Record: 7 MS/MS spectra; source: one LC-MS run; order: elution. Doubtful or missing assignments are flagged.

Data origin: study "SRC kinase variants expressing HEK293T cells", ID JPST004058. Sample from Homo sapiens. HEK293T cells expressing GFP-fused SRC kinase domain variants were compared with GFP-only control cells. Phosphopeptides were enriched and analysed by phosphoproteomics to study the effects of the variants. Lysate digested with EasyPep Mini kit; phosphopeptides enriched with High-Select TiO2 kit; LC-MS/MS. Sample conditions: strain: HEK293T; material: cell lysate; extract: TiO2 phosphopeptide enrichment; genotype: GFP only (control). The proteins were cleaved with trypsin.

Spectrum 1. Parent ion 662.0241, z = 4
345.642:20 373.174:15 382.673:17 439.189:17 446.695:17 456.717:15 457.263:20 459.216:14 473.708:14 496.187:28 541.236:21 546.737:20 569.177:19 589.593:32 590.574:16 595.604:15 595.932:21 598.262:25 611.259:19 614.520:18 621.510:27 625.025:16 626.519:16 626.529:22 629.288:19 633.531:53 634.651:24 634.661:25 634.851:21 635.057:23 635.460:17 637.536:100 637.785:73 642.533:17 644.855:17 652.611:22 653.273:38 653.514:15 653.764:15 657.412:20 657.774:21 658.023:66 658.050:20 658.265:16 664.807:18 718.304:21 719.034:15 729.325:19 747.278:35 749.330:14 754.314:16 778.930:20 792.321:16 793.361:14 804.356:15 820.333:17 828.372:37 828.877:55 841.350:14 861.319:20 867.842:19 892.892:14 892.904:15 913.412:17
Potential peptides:
  GS[Phospho]HISQGNEAEEREEPWDHTEK	50%
  GSHIS[Phospho]QGNEAEEREEPWDHTEK	40%
Interpreted peaks, taking the likeliest candidate: b9-H3PO4++ = 446.695; y7++ = 456.717; b11-H3PO4++ = 546.737; y14+++ = 595.604; b12-H3PO4++ = 611.259; y5 = 629.288; prec-H3PO4++++ = 637.536; prec-H3PO4++++ isotope = 637.785; y16+++ = 652.611; prec-NH3++++ = 657.774; b7 = 747.278; y13++ = 828.372; y13++ isotope = 828.877; b8 = 861.319; y14++ = 892.892

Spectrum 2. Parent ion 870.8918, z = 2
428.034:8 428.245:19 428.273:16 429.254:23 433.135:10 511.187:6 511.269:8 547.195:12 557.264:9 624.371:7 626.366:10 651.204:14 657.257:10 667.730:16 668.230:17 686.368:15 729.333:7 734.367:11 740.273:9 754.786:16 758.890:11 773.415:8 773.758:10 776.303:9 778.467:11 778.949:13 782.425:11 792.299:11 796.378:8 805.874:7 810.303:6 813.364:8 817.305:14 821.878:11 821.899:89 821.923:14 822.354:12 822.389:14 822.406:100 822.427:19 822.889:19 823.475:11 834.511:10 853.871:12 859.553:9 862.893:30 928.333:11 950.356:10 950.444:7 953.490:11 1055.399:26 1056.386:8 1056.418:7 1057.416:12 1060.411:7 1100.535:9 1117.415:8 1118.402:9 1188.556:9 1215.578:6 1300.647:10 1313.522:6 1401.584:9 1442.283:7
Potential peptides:
  S[Phospho]QSRSNS[Phospho]PLPVPPSK	55%
  SQS[Phospho]RSNS[Phospho]PLPVPPSK	20%
  SQSRS[Phospho]NS[Phospho]PLPVPPSK	10%
Interpreted peaks, taking the likeliest candidate: y4 = 428.245; y6 = 624.371; b11++ = 657.257; b6 = 740.273; prec-H3PO4++ = 821.899; y8 = 834.511; b9 = 1117.415; b11 = 1313.522

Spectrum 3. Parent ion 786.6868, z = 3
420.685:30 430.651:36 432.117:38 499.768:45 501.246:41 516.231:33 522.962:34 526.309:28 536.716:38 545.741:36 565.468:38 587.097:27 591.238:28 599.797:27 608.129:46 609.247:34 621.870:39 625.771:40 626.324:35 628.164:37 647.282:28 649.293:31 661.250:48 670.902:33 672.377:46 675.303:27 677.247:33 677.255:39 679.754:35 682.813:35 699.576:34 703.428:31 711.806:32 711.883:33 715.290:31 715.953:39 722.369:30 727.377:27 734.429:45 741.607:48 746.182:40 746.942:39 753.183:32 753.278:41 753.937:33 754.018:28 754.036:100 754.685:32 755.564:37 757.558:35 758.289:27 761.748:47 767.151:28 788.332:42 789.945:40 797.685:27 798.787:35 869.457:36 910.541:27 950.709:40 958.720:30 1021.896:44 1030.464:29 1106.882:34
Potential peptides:
  S[Phospho]AASREDLVGPEVGAS[Phospho]PQSGRK	45%
  SAAS[Phospho]REDLVGPEVGAS[Phospho]PQSGRK	10%
Interpreted peaks, taking the likeliest candidate: y13-H3PO4++ = 626.324; y6 = 672.377; y13++ = 675.303; prec-H3PO4+++ = 754.036; y9-H3PO4 = 869.457

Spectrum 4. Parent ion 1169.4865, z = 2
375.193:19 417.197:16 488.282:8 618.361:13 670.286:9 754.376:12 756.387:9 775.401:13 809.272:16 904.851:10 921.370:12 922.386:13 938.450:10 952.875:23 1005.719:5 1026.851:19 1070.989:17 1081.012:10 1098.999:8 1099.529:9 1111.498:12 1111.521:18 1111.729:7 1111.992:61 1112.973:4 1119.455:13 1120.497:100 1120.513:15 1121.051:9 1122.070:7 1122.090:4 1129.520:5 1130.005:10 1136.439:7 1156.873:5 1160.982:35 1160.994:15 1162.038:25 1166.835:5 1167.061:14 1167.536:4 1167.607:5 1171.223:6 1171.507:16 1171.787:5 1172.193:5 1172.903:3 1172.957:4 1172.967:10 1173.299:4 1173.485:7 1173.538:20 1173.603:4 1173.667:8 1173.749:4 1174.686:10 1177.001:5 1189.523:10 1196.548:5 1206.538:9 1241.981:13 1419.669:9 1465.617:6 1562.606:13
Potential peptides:
  DTTVISHS[Phospho]PNTS[Phospho]YDTALEAR	65%
  DTTVISHS[Phospho]PNT[Phospho]SYDTALEAR	20%
Interpreted peaks, taking the likeliest candidate: y3 = 375.193; b4 = 417.197; y4 = 488.282; b7 = 754.376; y7 = 775.401; y15++ = 904.851; b8 = 921.370; y8 = 938.450; y16-NH3++ = 952.875; y19++ = 1111.992; prec-H3PO4++ = 1120.497; prec-NH3++ = 1160.982; b13-H3PO4 = 1465.617

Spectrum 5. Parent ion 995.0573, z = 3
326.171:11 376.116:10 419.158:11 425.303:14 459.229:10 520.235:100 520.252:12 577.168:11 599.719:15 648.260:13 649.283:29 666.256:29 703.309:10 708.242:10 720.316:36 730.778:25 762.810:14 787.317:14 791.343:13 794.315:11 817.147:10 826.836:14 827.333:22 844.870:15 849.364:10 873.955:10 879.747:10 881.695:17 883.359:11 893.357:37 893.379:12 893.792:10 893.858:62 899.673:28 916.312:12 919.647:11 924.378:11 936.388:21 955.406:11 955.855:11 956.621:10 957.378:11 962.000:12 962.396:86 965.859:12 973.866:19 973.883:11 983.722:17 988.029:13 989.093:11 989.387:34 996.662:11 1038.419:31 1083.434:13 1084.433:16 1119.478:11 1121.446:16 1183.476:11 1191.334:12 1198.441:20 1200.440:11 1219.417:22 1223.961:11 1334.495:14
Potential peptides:
  APYQENDGYC[Carbamidomethyl]PDLELS[Phospho]DSEAESDGNK	90%
Interpreted peaks: int. PDL = 326.171; y5 = 520.235; y6 = 649.283; y12++ = 666.256; b6 = 703.309; y7 = 720.316; y13++ = 730.778; y14++ = 787.317; y8 = 849.364; y16++ = 893.357; y16++ isotope = 893.858; y17-H3PO4++ = 924.378; y9 = 936.388; prec-H3PO4+++ = 962.396; prec-NH3+++ = 989.387; b9 = 1038.419; y19++ = 1083.434; b10 = 1198.441

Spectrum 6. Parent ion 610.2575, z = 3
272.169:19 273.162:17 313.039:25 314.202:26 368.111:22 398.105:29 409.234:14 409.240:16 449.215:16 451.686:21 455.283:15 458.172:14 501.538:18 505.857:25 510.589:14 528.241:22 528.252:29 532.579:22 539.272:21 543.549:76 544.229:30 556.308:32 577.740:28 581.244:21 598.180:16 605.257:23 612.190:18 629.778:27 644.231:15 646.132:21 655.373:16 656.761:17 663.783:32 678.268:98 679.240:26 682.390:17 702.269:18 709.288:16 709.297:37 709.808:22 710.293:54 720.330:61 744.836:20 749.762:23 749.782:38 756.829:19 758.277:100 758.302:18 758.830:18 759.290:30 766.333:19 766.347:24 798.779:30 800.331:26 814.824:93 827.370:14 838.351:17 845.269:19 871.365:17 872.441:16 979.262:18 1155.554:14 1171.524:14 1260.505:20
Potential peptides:
  SILC[Carbamidomethyl]SDSDS[Phospho]EVFHPR	60%
  SILC[Carbamidomethyl]SDS[Phospho]DSEVFHPR	35%
Interpreted peaks, taking the likeliest candidate: y2 = 272.169; b3 = 314.202; y3 = 409.234; y12+++ = 505.857; y9-H3PO4++ = 528.252; y4-NH3 = 539.272; y13+++ = 543.549; y4 = 556.308; y14+++ = 581.244; y5 = 655.373; y11++ = 678.268; y12-H3PO4++ = 709.297; y12-NH3++ = 749.762; y12++ = 758.277; y13++ = 814.824; y14++ = 871.365

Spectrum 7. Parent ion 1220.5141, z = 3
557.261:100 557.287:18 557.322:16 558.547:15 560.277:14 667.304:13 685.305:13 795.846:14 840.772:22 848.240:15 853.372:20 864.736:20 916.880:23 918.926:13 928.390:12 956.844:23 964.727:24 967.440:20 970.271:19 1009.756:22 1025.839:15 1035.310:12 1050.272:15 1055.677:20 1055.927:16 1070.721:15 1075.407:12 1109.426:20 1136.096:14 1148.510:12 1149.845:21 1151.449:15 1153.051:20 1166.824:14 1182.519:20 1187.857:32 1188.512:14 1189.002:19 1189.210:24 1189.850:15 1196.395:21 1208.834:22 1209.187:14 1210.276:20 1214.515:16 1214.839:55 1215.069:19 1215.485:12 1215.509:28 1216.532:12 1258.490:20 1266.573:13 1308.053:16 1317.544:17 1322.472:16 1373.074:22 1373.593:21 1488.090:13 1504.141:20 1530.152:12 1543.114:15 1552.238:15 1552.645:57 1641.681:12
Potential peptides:
  QLHLEGAS[Phospho]LELSDDDTES[Phospho]KTSDVNETQPPQSE	15%
  QLHLEGAS[Phospho]LELSDDDTESKTS[Phospho]DVNETQPPQSE	10%
  QLHLEGASLELS[Phospho]DDDTES[Phospho]KTSDVNETQPPQSE	5%
Interpreted peaks, taking the likeliest candidate: y5 = 557.261; y6-H2O = 667.304; y6 = 685.305; y16++ = 928.390; y20++ = 1151.449; prec-H3PO4+++ = 1187.857; prec-H2O+++ = 1214.515; prec-NH3+++ = 1214.839; b24++ = 1373.074; b26++ = 1488.090; b27-H2O++ = 1543.114